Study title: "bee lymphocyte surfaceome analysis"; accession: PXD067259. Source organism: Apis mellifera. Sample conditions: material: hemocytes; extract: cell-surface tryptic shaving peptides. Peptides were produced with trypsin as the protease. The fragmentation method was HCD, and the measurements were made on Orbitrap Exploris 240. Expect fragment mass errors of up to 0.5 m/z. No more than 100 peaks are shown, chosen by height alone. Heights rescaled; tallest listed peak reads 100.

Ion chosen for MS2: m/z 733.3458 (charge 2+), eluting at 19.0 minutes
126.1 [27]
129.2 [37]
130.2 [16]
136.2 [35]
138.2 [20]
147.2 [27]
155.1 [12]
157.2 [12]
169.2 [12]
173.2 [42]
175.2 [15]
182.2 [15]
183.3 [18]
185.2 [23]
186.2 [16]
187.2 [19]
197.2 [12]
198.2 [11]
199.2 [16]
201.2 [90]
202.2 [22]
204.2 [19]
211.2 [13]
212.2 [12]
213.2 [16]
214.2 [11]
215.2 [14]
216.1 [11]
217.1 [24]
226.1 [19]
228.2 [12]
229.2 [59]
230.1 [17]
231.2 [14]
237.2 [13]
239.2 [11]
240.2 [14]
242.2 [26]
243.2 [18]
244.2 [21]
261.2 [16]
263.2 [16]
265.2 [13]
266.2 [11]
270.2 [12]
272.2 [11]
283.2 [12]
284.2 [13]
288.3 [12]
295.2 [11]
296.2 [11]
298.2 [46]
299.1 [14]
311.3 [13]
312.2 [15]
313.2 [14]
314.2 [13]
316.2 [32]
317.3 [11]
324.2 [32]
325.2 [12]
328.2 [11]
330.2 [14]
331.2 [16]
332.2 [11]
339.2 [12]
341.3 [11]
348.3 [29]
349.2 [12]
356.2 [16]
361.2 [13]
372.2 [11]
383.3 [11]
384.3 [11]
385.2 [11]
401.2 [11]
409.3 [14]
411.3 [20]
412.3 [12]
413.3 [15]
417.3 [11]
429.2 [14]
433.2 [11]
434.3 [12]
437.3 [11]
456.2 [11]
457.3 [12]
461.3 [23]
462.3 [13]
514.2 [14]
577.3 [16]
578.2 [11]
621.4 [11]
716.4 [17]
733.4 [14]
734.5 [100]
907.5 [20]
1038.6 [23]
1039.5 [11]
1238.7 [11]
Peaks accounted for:
  147.2 y1 +K
  261.2 y2 +N
  348.3 y3 +S
  461.3 y4 +I
  339.2 y6++ +TD
  229.2 b2 +VE
  316.2 b3 +S
  429.2 b4 +I
  129.2 y1-H2O
  244.2 y2-NH3
  331.2 y3-NH3
  211.2 b2-H2O
  298.2 b3-H2O
  411.3 b4-H2O
  201.2 a2
  288.3 a3
  401.2 a4
  330.2 y3-H2O or y6-H2O++
Best hit: VESIMDNTDISNK
Assignment confidence: secure
Alternatives: none found
Bonds covered: 8 of 12; Protein: Putative rRNA methyltransferase (107963983, A0A7M7II55); Position in protein: 742-754; Order not fixed by the main ion series: V1-E2, M5-N7, T8-D9